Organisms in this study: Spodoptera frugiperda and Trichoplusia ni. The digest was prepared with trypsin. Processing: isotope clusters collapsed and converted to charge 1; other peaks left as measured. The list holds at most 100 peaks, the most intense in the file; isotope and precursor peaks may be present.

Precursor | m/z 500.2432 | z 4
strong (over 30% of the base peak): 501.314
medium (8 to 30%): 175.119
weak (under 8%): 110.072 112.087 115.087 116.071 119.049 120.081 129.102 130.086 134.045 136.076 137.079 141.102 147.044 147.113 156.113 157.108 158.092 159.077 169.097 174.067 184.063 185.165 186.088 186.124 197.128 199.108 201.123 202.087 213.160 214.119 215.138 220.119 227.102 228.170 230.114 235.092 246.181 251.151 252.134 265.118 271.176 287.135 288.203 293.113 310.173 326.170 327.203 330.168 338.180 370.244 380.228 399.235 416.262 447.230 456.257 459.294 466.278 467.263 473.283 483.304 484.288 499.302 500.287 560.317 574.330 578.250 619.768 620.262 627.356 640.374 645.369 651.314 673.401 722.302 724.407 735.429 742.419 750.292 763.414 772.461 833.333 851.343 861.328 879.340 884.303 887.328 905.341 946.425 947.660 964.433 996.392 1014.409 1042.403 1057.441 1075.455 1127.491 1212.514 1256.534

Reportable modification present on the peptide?
Yes, namely carbamidomethylation on C4.

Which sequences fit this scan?
* YEDC(+57.02)HSLHLTPATGQIR | high

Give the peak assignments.
175.119 → y1
271.176 → y2-17
136.076 → immonium Y
110.072 → immonium H
473.283 → y4
1042.403 → b8
574.330 → y5
724.407 → y7-18
742.419 → y7
1014.409 → a8
265.118 → a2
288.203 → y2
158.092 → y1-17
645.369 → y6
141.102 → int(PA-28)
169.097 → int(PA)
416.262 → y3
293.113 → b2
137.079 → immonium Y 13C
199.108 → int(TP)
1256.534 → b10
627.356 → y6-18
619.768 → b10-18^2
186.088 → int(GQ)
157.108 → y1-18
201.123 → int(SL)
578.250 → b9^2
112.087 → immonium R-17
905.341 → b7
251.151 → int(LH)
456.257 → y4-17
399.235 → y3-17
159.077 → int(TG)
215.138 → int(LT)
197.128 → int(LT-18)
230.114 → int(ATG)
338.180 → int(HSL)
287.135 → int(TGQ)
887.328 → b7-18

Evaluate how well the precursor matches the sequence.
The calculated m/z comes out at 500.2429, for an error of +0.6 ppm.

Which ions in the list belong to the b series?
b2, b7, b8, b9 and b10.

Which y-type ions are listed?
y1, y2, y3, y4, y5, y6 and y7.